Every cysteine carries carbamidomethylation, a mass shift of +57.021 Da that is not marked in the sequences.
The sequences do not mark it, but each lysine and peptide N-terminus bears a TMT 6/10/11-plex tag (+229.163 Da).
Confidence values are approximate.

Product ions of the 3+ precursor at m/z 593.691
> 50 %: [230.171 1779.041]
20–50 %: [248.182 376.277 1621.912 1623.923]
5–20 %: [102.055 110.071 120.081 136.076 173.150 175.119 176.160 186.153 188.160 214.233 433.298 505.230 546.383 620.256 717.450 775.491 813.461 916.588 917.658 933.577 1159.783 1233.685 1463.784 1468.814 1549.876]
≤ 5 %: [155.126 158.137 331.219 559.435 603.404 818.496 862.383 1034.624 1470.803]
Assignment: KMGWTGGGLGK [99%]
Molecular formula: C72[13C]12H138N17[15N]3O19S | Bonds covered: 7 of 10 | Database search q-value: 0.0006 | Source protein: NF-kappa-B-repressing factor (NKRF, O15226) | Protein positions: 561-571 | Precursor neutral mass: 1778.051 Da | Order not shown by the fragments: K1-G3
Annotation: 230.17 whole tag; 376.28 y1+; 433.30 y2+; 775.49 b3+; 1233.69 b8+; 546.38 y3+; 717.45 y6+; 603.40 y4+; 559.44 a1+; 818.50 y7+

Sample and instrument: Taxon: Homo sapiens. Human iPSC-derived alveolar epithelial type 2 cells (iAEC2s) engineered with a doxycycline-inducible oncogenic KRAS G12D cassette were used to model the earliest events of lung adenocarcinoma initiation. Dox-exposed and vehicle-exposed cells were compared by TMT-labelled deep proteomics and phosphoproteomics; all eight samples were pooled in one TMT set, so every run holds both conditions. The sample: strain: iPSC line with NKX2-1 GFP and SFTPC tdTomato reporters; material: iPSC-derived alveolar epithelial type 2 cells; genotype: doxycycline-inducible KRAS G12D in AAVS1; extract: whole proteome; tmt mix: doxycycline vs vehicle. Protease: trypsin. The measurements were made on Q Exactive HF-X. The software merged each recognised isotope cluster into one peak at charge 1.